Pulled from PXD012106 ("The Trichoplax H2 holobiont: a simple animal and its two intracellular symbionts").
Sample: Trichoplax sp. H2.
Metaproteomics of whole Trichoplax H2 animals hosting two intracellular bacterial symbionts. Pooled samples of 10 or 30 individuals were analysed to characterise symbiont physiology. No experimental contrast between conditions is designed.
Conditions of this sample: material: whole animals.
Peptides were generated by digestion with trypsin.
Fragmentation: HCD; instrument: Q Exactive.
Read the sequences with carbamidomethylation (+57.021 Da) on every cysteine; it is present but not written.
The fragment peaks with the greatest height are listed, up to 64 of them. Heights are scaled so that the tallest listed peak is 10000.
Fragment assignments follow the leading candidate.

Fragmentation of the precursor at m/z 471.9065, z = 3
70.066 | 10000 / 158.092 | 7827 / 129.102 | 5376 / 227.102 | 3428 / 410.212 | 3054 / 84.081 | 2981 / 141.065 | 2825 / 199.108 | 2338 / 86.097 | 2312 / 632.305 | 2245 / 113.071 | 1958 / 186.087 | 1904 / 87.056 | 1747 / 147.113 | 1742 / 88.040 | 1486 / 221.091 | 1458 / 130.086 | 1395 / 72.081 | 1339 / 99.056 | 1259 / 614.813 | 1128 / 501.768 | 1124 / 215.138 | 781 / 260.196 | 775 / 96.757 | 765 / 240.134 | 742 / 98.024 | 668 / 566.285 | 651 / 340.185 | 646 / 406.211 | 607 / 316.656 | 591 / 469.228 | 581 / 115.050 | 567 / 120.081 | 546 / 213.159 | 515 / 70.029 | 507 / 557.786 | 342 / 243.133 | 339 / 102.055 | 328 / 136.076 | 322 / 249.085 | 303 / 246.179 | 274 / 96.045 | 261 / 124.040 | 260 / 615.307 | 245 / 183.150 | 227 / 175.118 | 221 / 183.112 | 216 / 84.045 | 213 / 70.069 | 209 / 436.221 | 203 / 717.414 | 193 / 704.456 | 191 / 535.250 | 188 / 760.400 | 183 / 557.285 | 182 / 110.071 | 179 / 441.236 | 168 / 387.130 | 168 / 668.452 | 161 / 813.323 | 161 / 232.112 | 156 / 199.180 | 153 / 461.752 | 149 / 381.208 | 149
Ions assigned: y1 (147.113), y2 (246.179), y3 (406.211), y4 (535.250), y5 (632.305), y5^2 (316.656), y6 (760.400), y8^2 (501.768), y9^2 (566.285), y10^2 (614.813), y10^3 (410.212), b2 (186.087), y1-H2O (129.102), y1-NH3 (130.086), y7-H2O^2 (436.221), y9-H2O^2 (557.285), a1 (87.056), a2 (158.092), PE-CO internal (199.108), EL-CO internal (215.138), PE internal (227.102), EL internal (243.133), PEL internal (340.185), PEC internal (387.130), PELE internal (469.228), imm P (70.066), imm V (72.081), imm E-H2O (84.045), imm K-NH3 (84.081), imm L/I (86.097), imm E (102.055)
Possible peptides:
1) NAPELEKPECVK 99%
Calculated mass: 1412.6970 Da
Explained intensity: 75%
Cleavages seen: 9 of 11
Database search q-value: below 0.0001
Neutral mass: 1412.698 Da